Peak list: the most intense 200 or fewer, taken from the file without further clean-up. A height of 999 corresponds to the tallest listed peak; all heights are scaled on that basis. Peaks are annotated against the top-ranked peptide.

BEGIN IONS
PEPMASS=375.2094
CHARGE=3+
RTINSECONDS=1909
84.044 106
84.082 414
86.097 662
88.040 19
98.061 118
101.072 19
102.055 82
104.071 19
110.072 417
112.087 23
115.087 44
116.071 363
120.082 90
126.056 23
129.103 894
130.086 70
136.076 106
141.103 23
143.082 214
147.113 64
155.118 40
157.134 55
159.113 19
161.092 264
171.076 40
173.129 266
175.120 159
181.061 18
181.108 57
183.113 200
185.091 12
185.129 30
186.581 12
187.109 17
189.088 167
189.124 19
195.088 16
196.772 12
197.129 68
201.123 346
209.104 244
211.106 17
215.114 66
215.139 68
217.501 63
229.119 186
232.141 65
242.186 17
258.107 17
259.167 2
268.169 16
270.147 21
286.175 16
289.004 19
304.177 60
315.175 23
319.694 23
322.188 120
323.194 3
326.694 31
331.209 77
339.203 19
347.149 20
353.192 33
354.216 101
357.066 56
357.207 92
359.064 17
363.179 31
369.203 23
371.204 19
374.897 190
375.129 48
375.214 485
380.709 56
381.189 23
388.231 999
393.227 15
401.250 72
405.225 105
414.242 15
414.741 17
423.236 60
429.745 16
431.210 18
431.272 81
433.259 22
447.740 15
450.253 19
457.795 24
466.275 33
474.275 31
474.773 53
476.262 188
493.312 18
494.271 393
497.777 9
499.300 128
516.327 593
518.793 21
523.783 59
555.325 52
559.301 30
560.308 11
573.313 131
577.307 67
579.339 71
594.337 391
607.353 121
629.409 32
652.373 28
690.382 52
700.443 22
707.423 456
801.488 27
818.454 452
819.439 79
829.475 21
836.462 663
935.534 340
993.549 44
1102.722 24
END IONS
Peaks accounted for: 84.04: Imm-E-H2O, 84.08: Imm-K-NH3, 86.10: Imm-L/I, 101.07: Imm-Q, 102.06: Imm-E, 112.09: Imm-R-NH3, 129.10: y1-H2O, 130.09: y1-NH3, 136.08: Imm-Y, 147.11: y1, 161.09: a2, 171.08: b2-H2O, 189.09: b2, 270.15: b3-H2O, 354.22: y5^2, 369.20: prec-H2O^3, 414.24: y3-NH3, 431.27: y3, 433.26: IYR internal, 518.79: y8^2, 577.31: y4-NH3, 594.34: y4, 707.42: y5, 818.45: y6-H2O, 819.44: y6-NH3, 836.46: y6, 935.53: y7
Leading candidate: STVEIYRQK
Posterior probability: 0.99
Also possible: none
Modified residues: none
Formula: C49H82N14O16
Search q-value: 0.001
Taxon: Homo sapiens

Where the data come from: The biological source of the sample is Homo sapiens. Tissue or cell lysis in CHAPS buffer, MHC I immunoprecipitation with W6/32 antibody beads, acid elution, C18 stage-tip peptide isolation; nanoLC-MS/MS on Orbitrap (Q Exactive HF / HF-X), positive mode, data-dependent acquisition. Sample conditions: extract: MHC class I immunoprecipitated peptides. The analysis was done without digesting the sample with a protease.